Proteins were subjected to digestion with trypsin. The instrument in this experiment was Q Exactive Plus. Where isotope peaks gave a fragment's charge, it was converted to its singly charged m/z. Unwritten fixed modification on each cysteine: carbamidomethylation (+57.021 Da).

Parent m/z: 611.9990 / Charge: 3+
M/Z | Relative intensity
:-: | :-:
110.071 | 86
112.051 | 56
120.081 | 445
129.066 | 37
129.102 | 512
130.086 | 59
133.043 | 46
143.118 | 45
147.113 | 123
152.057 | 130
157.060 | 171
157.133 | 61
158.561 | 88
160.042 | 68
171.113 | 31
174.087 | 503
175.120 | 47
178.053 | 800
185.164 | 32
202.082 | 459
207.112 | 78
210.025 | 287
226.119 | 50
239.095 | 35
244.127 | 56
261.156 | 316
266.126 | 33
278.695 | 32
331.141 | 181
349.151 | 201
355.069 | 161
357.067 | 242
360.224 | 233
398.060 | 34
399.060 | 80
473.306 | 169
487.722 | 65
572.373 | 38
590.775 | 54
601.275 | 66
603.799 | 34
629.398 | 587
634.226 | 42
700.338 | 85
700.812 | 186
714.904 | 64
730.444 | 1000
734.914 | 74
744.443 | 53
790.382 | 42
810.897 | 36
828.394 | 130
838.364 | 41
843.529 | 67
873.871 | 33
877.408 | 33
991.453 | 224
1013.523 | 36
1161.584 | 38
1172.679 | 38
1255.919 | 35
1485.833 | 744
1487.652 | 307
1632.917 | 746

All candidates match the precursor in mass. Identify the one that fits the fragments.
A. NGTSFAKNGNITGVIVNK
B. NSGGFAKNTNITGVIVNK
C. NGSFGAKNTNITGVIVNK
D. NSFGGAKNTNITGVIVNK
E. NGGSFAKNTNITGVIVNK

Answer: D, NSFGGAKNTNITGVIVNK. Matched b and y fragment ions: 10 for A, 13 for B, 12 for C, 16 for D and 11 for E.

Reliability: secure, 99%
Explained peaks: {"y1+": 147.113, "y2+": 261.156, "y3+": 360.224, "y4+": 473.306, "y5+": 572.373, "y6+": 629.398, "y7+": 730.444, "y8+": 843.529, "y11+": 1172.679, "y14++": 714.904, "y15+": 1485.833, "y16+": 1632.917, "b2+": 202.082, "b3+": 349.151, "b9+": 877.408, "b10+": 991.453, "y1-H2O+": 129.102, "y1-NH3+": 130.086, "y2-NH3+": 244.127, "y15-NH3++": 734.914, "b3-H2O+": 331.141, "b10-NH3++": 487.722, "a2+": 174.087, "int(GA)": 129.066, "F immonium": 120.081}